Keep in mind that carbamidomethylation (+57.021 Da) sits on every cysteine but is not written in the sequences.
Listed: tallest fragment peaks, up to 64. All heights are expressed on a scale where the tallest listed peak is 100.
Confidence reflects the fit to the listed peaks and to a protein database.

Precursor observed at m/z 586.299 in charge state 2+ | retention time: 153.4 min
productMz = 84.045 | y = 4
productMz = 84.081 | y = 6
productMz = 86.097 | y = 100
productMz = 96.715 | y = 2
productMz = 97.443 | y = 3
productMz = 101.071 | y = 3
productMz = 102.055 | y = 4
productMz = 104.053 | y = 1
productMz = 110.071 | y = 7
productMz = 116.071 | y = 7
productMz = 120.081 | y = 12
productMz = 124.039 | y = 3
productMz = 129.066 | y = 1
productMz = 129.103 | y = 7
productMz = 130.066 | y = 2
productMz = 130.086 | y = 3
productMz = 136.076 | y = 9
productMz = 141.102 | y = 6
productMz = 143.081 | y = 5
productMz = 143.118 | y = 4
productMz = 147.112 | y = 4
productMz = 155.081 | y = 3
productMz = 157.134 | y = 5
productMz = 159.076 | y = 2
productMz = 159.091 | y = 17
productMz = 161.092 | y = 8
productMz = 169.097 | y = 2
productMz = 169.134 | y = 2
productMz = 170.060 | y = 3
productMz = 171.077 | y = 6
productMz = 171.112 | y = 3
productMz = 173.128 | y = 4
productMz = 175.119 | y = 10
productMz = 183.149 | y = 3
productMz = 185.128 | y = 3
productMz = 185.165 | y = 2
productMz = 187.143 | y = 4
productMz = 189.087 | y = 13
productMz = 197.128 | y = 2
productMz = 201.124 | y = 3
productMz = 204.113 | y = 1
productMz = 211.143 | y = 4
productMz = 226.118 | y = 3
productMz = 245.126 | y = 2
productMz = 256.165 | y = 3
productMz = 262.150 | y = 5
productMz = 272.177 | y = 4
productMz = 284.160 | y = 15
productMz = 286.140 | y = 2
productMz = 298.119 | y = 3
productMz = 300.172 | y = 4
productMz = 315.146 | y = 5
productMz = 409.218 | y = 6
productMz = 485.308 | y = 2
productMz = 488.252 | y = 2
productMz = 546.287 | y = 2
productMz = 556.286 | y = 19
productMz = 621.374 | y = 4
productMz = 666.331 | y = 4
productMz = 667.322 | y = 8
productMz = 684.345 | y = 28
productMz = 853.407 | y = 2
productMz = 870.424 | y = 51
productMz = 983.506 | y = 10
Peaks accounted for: 84.05 is immonium Q-NH3, 86.10 is immonium L/I, 101.07 is immonium Q, 120.08 is immonium F, 159.09 is immonium W, 161.09 is a2, 171.08 is b2-H2O, 175.12 is y1, 189.09 is b2, 245.13 is y2-NH3, 262.15 is y2, 272.18 is internal IW-CO, 284.16 is b3-H2O, 300.17 is internal IW, 315.15 is internal WQ, 409.22 is y3, 488.25 is b4, 556.29 is y4, 666.33 is y5-H2O, 667.32 is y5-NH3, 684.35 is y5, 870.42 is y6, 983.51 is y7
Rank 1: STIWQFFSR (99%)
Explained intensity: 70%; Cleavages seen: 7 of 8; Protein match: C-Jun-amino-terminal kinase-interacting protein 3 (Mapk8ip3, Q9ESN9); Position in protein: 571-579; Taxon: Mus musculus

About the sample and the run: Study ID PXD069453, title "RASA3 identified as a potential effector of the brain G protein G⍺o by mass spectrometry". Species of origin: Mus musculus. Recorded for this sample: material: whole brain lysate immunoprecipitate; treatment: anti-Gαo IP, GDP; dose: 100 µM nucleotide; extract: gel plug in-gel tryptic digest. The digest was prepared with trypsin. Instrument = Q Exactive Plus; fragmentation = HCD.